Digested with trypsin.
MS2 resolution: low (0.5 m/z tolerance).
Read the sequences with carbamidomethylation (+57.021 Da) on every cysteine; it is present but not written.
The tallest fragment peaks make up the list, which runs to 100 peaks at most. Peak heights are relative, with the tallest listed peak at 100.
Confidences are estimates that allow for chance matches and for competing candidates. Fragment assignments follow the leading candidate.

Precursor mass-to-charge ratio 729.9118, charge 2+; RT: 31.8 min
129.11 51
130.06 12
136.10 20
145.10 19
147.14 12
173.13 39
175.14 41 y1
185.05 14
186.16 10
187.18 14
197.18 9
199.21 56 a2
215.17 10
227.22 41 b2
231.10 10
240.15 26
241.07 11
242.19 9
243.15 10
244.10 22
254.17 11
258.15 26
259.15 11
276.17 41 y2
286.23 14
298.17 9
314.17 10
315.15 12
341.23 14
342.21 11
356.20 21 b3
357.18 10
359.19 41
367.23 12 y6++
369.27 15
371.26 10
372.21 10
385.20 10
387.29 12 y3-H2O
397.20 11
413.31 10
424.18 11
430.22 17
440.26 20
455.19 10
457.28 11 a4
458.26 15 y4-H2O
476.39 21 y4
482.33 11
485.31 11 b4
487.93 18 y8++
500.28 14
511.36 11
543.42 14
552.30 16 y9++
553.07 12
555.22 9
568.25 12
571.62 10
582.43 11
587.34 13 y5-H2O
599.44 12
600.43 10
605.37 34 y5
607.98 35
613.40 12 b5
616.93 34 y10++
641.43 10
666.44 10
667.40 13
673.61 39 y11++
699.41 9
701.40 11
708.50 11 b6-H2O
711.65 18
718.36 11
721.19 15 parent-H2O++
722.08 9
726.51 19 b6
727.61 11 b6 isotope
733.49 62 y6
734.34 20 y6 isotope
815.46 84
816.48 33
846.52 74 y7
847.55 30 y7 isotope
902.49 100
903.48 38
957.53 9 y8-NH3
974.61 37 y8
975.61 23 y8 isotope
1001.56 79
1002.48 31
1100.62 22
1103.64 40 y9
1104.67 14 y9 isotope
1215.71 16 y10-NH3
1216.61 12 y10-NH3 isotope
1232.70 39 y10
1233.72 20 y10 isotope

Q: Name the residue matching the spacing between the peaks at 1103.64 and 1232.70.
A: Subtraction gives 129.06, which matches the residue mass of glutamate (E) (129.04).

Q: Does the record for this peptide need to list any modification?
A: No, nothing to report.

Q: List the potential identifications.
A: LLEEKLKEAETR 99%

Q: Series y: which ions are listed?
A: y1, y2, y4, y5, y6, y7, y8, y9, y10 and y11.